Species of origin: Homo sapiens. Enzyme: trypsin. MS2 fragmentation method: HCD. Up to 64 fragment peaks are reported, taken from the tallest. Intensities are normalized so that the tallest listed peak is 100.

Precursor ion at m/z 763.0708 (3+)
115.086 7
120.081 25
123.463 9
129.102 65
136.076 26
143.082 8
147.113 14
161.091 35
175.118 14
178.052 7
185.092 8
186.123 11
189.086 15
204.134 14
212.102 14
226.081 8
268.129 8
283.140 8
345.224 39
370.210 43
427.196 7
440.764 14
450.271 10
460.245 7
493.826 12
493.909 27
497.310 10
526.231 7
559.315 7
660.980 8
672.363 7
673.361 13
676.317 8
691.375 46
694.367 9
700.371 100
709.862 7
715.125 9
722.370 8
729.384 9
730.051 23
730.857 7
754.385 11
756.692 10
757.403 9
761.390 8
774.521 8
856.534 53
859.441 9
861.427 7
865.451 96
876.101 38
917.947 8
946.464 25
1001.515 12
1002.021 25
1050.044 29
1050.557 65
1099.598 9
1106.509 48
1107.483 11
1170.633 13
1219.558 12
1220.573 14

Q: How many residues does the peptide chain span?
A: 21 residues long.

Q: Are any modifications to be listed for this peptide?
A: Yes. Modification(s): carbamidomethylation on C13.

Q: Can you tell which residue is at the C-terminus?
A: Arginine, written R.

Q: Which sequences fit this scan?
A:
#1 TSPSGKPATLKIC(cam)SWNVDGLR - confident

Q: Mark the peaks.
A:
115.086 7 unknown
120.081 25 unknown
123.463 9 unknown
129.102 65 unknown
136.076 26 unknown
143.082 8 unknown
147.113 14 unknown
161.091 35 a_2
175.118 14 y_1
178.052 7 unknown
185.092 8 unknown
186.123 11 unknown
189.086 15 b_2
204.134 14 unknown
212.102 14 unknown
226.081 8 unknown
268.129 8 b_3-H2O
283.140 8 unknown
345.224 39 y_3
370.210 43 unknown
427.196 7 unknown
440.764 14 unknown
450.271 10 unknown
460.245 7 y_4
493.826 12 unknown
493.909 27 unknown
497.310 10 unknown
526.231 7 unknown
559.315 7 y_5
660.980 8 unknown
672.363 7 unknown
673.361 13 y_6
676.317 8 unknown
691.375 46 unknown
694.367 9 unknown
700.371 100 y_19+++
709.862 7 unknown
715.125 9 unknown
722.370 8 y_12-NH3++
729.384 9 y_20+++
730.051 23 unknown
730.857 7 unknown
754.385 11 unknown
756.692 10 unknown
757.403 9 parent-NH3+++
761.390 8 unknown
774.521 8 unknown
856.534 53 unknown
859.441 9 y_7
861.427 7 unknown
865.451 96 y_15++
876.101 38 unknown
917.947 8 unknown
946.464 25 y_8
1001.515 12 y_18++
1002.021 25 y_18++ isotope
1050.044 29 y_19++
1050.557 65 unknown
1099.598 9 unknown
1106.509 48 y_9
1107.483 11 unknown
1170.633 13 unknown
1219.558 12 y_10
1220.573 14 unknown